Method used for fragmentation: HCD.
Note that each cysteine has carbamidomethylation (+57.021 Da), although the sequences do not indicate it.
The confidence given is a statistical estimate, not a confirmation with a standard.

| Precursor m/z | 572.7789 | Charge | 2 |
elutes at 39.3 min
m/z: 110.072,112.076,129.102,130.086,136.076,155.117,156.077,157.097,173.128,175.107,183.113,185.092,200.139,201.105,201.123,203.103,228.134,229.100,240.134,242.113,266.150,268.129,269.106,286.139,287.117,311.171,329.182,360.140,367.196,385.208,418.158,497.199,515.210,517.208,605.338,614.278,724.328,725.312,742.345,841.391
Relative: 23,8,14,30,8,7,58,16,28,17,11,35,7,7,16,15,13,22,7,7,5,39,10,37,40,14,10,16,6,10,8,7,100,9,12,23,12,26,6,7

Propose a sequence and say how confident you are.
1) TTTVQVPMMH, probability 99%

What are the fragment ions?
110.072 [immonium H], 156.077 [y1], 173.128 [internal TV-CO], 175.107 [a2], 183.113 [internal TV-H2O], 185.092 [b2-H2O], 200.139 [internal VQ-CO], 201.105 [internal PM-CO], 201.123 [internal TV], 203.103 [b2], 228.134 [internal VQ], 229.100 [internal PM], 269.106 [y2-H2O], 286.139 [b3-H2O], 287.117 [y2], 311.171 [internal TVQ-H2O], 329.182 [internal TVQ], 360.140 [internal PMM], 385.208 [b4-H2O], 418.158 [y3], 497.199 [y4-H2O], 515.210 [y4], 614.278 [y5], 725.312 [y6-NH3]

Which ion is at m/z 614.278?
m/z 614.278, ion y5, the last 5 residues (VPMMH), charge 1+.

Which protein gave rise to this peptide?
Thyroxine-binding globulin (SERPINA7, P05543), residues 230 to 239.

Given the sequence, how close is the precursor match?
m/z calculated: 572.7781. Resulting error: +1.4 ppm.